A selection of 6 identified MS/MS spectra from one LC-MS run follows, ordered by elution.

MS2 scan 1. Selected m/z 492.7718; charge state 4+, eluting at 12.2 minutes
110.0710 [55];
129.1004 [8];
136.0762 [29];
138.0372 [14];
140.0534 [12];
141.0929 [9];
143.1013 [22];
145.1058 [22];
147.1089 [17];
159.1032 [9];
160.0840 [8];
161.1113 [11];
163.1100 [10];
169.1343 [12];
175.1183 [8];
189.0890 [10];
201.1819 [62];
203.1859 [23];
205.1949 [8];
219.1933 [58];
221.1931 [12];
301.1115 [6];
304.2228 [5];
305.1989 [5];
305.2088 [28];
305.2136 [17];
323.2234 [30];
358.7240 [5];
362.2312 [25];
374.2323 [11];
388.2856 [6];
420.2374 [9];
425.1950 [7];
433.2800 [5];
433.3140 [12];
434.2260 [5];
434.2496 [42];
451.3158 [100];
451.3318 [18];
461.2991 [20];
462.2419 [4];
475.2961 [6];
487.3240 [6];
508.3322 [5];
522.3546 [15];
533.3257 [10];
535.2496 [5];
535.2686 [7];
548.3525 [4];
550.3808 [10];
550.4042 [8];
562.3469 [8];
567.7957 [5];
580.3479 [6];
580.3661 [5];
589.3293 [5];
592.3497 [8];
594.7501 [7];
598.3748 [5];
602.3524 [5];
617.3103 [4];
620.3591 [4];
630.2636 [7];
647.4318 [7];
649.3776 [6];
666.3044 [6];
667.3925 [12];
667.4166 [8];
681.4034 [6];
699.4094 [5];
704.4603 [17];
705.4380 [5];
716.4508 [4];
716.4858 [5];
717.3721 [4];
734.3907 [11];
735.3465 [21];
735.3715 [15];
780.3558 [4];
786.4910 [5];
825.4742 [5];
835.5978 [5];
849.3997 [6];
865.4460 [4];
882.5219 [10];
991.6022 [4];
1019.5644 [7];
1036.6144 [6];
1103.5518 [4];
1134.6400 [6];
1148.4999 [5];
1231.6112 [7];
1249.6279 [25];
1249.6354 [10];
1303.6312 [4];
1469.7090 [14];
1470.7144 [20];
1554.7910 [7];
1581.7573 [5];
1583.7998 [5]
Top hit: [iTRAQ8plex]-EVSNMGDQVGPVK[iTRAQ8plex]
Chance of being right: 0.99
Next best: nothing close
Chemical formula: C70[13C]14H142N22[15N]2O27S
Observed mass: 1967.058 Da
Peak labels: whole tag = 305.2088 | b1+ = 434.2496 | y1+ = 451.3158 | b2+ = 533.3257 | y2+ = 550.3808 | a3+ = 592.3497 | b3-H2O+ = 602.3524 | b3+ = 620.3591 | y3+ = 647.4318 | y4+ = 704.4603 | b4-NH3+ = 717.3721 | b4+ = 734.3907 | y5-NH3+ = 786.4910 | b5+ = 865.4460 | b8-NH3+ = 1148.4999 | b10-H2O+ = 1303.6312

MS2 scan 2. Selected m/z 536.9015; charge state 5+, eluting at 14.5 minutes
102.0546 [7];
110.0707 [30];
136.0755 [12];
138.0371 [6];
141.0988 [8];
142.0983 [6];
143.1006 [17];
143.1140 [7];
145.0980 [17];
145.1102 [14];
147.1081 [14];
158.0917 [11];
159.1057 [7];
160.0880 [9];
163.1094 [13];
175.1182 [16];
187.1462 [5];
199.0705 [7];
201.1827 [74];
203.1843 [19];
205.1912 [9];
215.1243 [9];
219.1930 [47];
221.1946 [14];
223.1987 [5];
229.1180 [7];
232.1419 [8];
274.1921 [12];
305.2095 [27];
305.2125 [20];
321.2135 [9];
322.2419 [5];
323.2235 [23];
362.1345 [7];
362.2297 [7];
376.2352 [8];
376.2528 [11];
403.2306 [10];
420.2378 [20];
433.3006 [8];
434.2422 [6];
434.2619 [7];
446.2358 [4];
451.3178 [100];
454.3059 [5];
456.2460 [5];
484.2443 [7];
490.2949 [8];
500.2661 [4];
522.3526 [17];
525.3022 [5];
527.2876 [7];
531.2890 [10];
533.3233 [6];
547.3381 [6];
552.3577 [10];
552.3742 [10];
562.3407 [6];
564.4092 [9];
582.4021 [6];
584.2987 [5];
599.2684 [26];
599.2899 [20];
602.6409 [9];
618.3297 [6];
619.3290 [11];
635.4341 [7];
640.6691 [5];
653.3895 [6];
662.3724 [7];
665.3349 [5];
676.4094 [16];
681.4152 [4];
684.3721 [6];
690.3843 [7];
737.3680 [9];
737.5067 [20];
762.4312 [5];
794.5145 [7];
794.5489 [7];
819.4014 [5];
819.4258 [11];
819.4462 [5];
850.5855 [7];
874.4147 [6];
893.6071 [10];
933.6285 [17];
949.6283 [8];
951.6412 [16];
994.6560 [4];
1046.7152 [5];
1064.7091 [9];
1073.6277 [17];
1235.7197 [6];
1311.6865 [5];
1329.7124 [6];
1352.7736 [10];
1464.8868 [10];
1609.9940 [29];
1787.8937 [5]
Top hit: [iTRAQ8plex]-K[iTRAQ8plex]GVTLEDPRTEDLSQEVR
Chance of being right: 0.90
Next best: nothing close
Chemical formula: C100[13C]14H194N32[15N]2O39
Observed mass: 2679.471 Da
Peak labels: E immonium = 102.0546 | y1-NH3+ = 158.0917 | y1+ = 175.1182 | y2+ = 274.1921 | whole tag = 305.2125 | y3+ = 403.2306 | y4+ = 531.2890 | y5+ = 618.3297 | y11++ = 665.3349 | b7++ = 676.4094 | b1+ = 737.5067 | b2+ = 794.5489 | b3+ = 893.6071 | b4+ = 994.6560 | y11-H2O+ = 1311.6865 | y15+ = 1787.8937

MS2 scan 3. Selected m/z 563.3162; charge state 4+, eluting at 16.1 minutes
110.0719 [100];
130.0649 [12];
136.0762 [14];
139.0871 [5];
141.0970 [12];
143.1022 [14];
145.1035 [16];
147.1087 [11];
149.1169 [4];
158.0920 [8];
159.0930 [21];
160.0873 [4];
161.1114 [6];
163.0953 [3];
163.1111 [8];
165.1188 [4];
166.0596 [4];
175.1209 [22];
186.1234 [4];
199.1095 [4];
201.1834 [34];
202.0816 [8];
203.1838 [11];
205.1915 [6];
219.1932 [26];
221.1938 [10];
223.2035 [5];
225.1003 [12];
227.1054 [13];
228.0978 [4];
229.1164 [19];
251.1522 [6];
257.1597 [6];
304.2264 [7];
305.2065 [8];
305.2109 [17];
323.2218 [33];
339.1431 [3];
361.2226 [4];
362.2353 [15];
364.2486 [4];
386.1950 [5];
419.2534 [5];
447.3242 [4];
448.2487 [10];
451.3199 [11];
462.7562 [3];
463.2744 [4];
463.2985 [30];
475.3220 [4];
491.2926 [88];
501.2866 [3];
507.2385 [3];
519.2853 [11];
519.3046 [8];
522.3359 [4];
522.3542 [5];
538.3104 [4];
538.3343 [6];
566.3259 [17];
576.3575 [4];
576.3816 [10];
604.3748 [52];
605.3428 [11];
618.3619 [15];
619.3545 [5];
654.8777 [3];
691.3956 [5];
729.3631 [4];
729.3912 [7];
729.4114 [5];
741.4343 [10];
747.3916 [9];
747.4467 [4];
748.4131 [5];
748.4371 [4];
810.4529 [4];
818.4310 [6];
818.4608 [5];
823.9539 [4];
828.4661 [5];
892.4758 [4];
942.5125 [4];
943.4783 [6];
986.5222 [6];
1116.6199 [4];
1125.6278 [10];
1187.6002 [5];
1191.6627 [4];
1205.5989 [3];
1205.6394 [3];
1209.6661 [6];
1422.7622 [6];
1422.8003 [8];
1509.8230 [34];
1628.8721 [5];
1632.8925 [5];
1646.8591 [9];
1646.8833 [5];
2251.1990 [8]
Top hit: [iTRAQ8plex]-WLHAGVFVPEDPFK[iTRAQ8plex]
Chance of being right: 0.90
Next best: nothing close
Chemical formula: C95[13C]14H160N24[15N]2O25
From protein: Cytochrome P450 (Ahy_A08g039470, A0A445BWL8)
Observed mass: 2249.236 Da
Peak labels: H immonium = 110.0719 | W immonium = 159.0930 | whole tag = 305.2109 | y1+ = 451.3199 | a1+ = 463.2985 | b1+ = 491.2926 | a2+ = 576.3816 | b2+ = 604.3748 | y9++ = 691.3956 | b3+ = 741.4343 | y12++ = 823.9539 | p++ = 1125.6278 | b10-H2O+ = 1422.8003 | y11+ = 1509.8230 | y12-H2O+ = 1628.8721 | y12+ = 1646.8833

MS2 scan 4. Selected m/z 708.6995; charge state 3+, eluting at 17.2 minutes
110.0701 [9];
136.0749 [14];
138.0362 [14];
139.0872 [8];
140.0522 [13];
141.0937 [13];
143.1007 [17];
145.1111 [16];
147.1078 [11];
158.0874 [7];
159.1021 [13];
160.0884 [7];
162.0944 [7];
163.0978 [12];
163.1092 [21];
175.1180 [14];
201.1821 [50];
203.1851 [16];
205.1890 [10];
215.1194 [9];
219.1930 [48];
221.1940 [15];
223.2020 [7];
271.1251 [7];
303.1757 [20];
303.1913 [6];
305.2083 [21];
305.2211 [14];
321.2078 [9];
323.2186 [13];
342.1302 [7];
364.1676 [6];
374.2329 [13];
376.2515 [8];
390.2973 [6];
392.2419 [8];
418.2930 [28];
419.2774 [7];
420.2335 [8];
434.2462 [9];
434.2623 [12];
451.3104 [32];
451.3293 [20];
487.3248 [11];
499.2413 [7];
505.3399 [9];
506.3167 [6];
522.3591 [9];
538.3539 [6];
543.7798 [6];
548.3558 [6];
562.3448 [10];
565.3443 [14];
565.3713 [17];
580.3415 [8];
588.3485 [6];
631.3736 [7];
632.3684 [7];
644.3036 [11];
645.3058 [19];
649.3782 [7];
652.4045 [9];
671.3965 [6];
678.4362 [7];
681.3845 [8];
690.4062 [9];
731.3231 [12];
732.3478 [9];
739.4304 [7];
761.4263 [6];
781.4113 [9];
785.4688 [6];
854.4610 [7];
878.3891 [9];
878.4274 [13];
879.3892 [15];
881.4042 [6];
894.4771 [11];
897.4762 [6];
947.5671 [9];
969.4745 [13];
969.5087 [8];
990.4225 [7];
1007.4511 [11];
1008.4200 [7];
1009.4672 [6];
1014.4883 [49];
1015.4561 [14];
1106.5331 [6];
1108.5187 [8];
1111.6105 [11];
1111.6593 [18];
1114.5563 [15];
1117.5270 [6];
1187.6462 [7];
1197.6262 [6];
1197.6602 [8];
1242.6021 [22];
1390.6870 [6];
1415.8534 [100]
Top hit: [iTRAQ8plex]-LSFSDDM[Oxidation]ESNLNK[iTRAQ8plex]
Chance of being right: 0.90
Next best: nothing close
Chemical formula: C76[13C]14H146N22[15N]2O32S
Observed mass: 2123.077 Da
Peak labels: a1+ = 390.2973 | b1+ = 418.2930 | y1+ = 451.3104 | b2-H2O+ = 487.3248 | y2+ = 565.3713 | b3+ = 652.4045 | y3+ = 678.4362 | b4+ = 739.4304 | b5+ = 854.4610 | b6+ = 969.4745

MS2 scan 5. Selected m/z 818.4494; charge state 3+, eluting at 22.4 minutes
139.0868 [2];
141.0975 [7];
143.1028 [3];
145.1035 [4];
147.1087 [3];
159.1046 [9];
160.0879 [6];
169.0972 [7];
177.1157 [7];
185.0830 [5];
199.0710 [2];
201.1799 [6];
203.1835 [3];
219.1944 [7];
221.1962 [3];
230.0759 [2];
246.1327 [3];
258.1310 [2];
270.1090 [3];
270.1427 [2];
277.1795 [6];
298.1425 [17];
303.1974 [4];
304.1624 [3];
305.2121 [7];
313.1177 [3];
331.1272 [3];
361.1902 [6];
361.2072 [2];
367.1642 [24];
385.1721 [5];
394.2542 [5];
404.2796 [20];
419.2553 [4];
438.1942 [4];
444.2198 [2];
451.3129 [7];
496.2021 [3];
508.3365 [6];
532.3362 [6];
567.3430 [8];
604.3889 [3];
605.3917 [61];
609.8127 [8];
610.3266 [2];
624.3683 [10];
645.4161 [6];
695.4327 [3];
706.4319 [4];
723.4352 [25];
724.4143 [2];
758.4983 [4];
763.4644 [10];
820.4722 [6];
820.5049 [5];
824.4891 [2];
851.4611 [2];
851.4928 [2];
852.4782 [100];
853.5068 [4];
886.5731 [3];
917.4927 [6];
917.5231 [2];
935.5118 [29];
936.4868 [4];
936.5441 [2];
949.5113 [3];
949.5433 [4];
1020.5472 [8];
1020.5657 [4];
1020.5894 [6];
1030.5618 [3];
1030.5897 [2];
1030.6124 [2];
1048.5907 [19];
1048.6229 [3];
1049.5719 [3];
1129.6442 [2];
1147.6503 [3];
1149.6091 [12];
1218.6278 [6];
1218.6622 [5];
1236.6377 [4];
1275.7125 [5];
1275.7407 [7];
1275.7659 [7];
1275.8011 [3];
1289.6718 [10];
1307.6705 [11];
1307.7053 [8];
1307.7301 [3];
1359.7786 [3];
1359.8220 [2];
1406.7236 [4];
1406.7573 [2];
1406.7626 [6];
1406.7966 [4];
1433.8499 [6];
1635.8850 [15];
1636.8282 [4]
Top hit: [iTRAQ8plex]-VYGVEPAESAVLNGGTPGK[iTRAQ8plex]
Chance of being right: 0.90
Next best: nothing close
Chemical formula: C95[13C]14H177N27[15N]2O34
Observed mass: 2452.326 Da
Peak labels: int PA = 169.0972 | y3++ = 303.1974 | whole tag = 305.2121 | int PAES = 385.1721 | b1+ = 404.2796 | y1+ = 451.3129 | y2+ = 508.3365 | b2+ = 567.3430 | y3+ = 605.3917 | b3+ = 624.3683 | y4+ = 706.4319 | b4+ = 723.4352 | y5+ = 763.4644 | y6+ = 820.4722 | b5+ = 852.4782 | y7-NH3+ = 917.4927 | y17-NH3++ = 935.5118 | b6+ = 949.5433 | b7+ = 1020.5657 | y8-NH3+ = 1030.5897 | y9-NH3+ = 1129.6442 | b8+ = 1149.6091 | b9-H2O+ = 1218.6278 | b9+ = 1236.6377 | b10-H2O+ = 1289.6718 | b10+ = 1307.6705 | b11+ = 1406.7573

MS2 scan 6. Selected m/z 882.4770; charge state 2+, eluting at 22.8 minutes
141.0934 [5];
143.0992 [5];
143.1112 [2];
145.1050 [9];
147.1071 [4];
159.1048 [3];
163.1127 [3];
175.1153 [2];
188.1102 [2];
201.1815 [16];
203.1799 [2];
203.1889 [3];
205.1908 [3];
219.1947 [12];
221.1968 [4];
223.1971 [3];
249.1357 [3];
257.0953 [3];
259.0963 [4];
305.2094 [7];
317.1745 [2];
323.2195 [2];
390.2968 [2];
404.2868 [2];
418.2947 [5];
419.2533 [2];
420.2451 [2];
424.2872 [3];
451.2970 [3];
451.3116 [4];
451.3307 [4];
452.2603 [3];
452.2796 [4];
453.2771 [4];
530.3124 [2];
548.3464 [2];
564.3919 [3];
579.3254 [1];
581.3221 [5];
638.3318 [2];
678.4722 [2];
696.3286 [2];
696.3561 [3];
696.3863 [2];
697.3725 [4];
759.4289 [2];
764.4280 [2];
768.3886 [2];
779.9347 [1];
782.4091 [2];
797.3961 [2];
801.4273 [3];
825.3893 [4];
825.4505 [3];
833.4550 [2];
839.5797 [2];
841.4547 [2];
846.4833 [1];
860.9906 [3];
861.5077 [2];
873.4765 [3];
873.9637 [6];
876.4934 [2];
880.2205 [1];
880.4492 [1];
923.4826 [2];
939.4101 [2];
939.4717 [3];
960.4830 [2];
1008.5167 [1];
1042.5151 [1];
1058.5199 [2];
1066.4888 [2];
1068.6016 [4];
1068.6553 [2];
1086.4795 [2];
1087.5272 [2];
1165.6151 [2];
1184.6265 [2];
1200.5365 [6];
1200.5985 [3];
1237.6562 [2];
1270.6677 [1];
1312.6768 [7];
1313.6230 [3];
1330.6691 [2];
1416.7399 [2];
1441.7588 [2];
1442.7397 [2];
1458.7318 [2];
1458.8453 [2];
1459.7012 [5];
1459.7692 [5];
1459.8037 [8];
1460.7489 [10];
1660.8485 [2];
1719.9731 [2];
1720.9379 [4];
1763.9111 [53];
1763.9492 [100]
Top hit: [iTRAQ8plex]-FEDENFNLK[iTRAQ8plex]
Chance of being right: 0.90
Next best: nothing close
Chemical formula: C66[13C]14H122N18[15N]2O24
Observed mass: 1762.939 Da
Peak labels: whole tag = 305.2094 | a1+ = 424.2872 | y1+ = 451.3116 | b1+ = 452.2796 | y2+ = 564.3919 | b2+ = 581.3221 | b3+ = 696.3561 | a4+ = 797.3961 | b4+ = 825.3893 | p-H2O++ = 873.4765 | p-NH3++ = 873.9637 | y6+ = 1068.6016 | y7-H2O+ = 1165.6151 | b7+ = 1200.5365 | y8+ = 1312.6768 | b8+ = 1313.6230

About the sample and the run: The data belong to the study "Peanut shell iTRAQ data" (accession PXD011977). The biological material was derived from Arachis hypogaea. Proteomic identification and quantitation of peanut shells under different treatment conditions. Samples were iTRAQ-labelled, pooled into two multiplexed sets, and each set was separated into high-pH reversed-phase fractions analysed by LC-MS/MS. Sample conditions: run type: fraction series; material: shell; extract: high-pH reversed-phase peptide fraction; itraq channels: mixed treatment conditions. Proteins were digested with trypsin. Instrument = TripleTOF 5600.